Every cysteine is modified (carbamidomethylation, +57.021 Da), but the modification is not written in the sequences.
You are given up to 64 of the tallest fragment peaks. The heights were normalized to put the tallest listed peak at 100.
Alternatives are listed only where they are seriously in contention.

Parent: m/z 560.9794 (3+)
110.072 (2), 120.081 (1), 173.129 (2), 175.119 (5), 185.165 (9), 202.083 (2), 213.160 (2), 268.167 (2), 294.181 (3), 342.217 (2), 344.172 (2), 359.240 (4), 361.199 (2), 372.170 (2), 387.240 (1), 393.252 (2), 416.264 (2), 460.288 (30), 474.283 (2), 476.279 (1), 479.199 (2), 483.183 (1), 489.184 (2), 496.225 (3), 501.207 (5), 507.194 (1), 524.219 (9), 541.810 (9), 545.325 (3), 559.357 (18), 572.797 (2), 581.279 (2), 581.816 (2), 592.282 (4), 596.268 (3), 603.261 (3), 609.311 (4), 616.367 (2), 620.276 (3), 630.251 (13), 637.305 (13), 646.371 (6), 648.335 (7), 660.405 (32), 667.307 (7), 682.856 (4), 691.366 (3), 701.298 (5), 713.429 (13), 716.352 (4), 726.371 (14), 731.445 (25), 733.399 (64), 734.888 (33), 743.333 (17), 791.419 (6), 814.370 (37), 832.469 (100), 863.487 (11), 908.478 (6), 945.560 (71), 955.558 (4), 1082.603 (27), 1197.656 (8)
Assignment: VLSNANHLVSTALWR (very strong)
Calculated mass: 1679.9107 Da | Bonds covered: 11 of 14 | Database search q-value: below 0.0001 | Order not fixed by the main ion series: V1-L2, N4-N6
Peak annotations: y7 at 832.47, y8 at 945.56, y6 at 733.40, y13^2+ at 734.89, y9 at 1082.60, y13-NH3^2+ at 726.37, a2 at 185.17, y9^2+ at 541.81, y5 at 646.37, y1 at 175.12, y12-NH3^2+ at 682.86, y4 at 545.33, y12^2+ at 691.37, b2 at 213.16, y2-NH3 at 344.17, y2 at 361.20, y3 at 474.28, imm H at 110.07, internal SN at 202.08

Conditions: The study's record names Homo sapiens and Toxoplasma gondii RH. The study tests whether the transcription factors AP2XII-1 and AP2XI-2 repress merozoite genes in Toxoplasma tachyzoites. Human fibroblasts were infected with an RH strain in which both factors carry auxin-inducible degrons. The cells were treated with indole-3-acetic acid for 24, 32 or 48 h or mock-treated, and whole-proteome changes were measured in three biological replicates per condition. Sample conditions: strain: RH AP2XII-1 mAID / AP2XI-2 mAID; material: infected human foreskin fibroblast cells; genotype: AP2XII-1 and AP2XI-2 conditional double knockdown (auxin-inducible degron); treatment: indole-3-acetic acid (AP2 depletion); time: 48 h; medium: DMEM with 10% fetal bovine serum. Proteins were proteolysed with trypsin. Source instrument: Q Exactive HF.